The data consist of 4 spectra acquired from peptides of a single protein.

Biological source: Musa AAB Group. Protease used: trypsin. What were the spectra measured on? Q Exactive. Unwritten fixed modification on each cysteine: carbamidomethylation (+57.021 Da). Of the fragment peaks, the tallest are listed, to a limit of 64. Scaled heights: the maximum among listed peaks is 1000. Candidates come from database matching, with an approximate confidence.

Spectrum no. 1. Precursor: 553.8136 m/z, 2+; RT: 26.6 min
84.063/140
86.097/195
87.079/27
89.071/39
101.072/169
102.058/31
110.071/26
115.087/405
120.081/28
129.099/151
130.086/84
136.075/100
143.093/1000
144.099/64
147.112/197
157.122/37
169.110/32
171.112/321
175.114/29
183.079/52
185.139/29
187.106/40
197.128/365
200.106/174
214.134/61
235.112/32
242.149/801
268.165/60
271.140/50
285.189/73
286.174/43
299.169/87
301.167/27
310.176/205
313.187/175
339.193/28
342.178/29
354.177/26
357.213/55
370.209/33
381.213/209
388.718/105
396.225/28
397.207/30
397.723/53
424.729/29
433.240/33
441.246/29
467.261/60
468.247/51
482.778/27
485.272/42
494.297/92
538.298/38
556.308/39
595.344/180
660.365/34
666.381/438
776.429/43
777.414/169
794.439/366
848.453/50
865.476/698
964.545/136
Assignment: AAVAQATLAYK [99%]
Fragment matches: imm L/I 86.10; a2 115.09; y1-NH3 130.09; imm Y 136.08; y1 147.11; int AV 171.11; b3 242.15; int ATL-H2O 268.17; int AQA 271.14; int ATL 286.17; int VAQ 299.17; y2 310.18; b4 313.19; int ATLA 357.21; int AVAQ 370.21; y3 381.21; y7-H2O++ 388.72; y7++ 397.72; y8-NH3++ 424.73; y8++ 433.24; b5 441.25; y9++ 482.78; y4 494.30; y5 595.34; y6 666.38; y7-H2O 776.43; y7-NH3 777.41; y7 794.44; y8-NH3 848.45; y8 865.48; y9 964.55

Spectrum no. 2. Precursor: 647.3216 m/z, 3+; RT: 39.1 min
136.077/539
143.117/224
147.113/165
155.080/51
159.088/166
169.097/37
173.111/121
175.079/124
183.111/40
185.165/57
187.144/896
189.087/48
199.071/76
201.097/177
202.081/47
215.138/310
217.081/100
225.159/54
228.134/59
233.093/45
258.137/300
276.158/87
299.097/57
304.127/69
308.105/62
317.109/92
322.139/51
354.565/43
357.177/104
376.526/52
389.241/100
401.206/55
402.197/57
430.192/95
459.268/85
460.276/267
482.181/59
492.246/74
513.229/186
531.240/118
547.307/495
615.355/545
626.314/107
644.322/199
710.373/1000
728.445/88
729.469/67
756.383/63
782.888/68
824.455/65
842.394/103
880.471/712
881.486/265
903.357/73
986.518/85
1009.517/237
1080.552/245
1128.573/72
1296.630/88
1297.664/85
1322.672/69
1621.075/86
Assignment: TIDSNISEAEGIYSALEK [99%]
Fragment matches: imm Y 136.08; y1 147.11; a2 187.14; int SE-CO 189.09; int SE-H2O 199.07; int SN 202.08; b2 215.14; int SE 217.08; int NI 228.13; y2 276.16; int DSN-H2O 299.10; int YSA-H2O 304.13; int DSN 317.11; int YSA 322.14; y3 389.24; int SNIS 402.20; int IDSN 430.19; y4 460.28; b5-H2O 513.23; b5 531.24; y5 547.31; b6-H2O 626.31; b6 644.32; y6 710.37; b8-H2O 842.39; y8 880.47; y9 1009.52; y10 1080.55; y12 1296.63

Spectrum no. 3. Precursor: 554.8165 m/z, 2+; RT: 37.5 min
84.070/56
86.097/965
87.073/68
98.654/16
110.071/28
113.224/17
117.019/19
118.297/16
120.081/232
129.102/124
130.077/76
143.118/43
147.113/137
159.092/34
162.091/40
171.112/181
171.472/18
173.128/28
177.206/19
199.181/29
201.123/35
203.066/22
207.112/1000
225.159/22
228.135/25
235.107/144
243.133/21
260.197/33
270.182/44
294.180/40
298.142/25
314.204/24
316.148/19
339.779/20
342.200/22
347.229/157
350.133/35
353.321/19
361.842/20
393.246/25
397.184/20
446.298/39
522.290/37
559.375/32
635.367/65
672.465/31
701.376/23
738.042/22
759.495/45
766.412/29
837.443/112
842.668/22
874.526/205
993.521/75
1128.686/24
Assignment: SFDSLLVSLK [99%]
Fragment matches: imm L/I 86.10; imm F 120.08; y1-H2O 129.10; y1 147.11; int SL-CO 173.13; int SL 201.12; int DS 203.07; a2 207.11; b2 235.11; y2 260.20; int DSL-H2O 298.14; int DSL 316.15; y3 347.23; b3 350.13; y4 446.30; y5 559.38; y6 672.47; y7 759.50; y8 874.53

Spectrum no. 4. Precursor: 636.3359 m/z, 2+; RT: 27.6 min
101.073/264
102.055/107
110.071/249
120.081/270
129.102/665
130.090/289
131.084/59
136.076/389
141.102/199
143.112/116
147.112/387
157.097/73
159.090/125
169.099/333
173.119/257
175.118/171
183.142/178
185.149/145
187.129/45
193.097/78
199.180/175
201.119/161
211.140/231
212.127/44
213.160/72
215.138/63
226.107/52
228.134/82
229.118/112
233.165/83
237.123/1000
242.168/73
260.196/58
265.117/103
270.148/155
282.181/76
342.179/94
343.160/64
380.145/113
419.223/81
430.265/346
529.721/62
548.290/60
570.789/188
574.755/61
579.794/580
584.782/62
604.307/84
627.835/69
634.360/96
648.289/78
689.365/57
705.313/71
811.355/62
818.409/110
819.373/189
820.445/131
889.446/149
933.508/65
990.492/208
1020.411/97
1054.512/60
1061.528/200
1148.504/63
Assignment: IPATAECVPSVK [99%]
Fragment matches: imm E 102.06; y1-H2O 129.10; y1 147.11; b3 282.18; y4 430.27; y11-H2O++ 570.79; y11++ 579.79; y6 689.37; y7 818.41; y8 889.45; y9 990.49; y10 1061.53

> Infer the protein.
(wild Malaysian banana) hypothetical protein (GSMUA_78010.1, A0A804I604, Musa acuminata).

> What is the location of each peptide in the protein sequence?
IPATAECVPSVK (210-221), AAVAQATLAYK (297-307), TIDSNISEAEGIYSALEK (378-395), SFDSLLVSLK (418-427).

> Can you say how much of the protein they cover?
12%, that is 51 of 438 residues.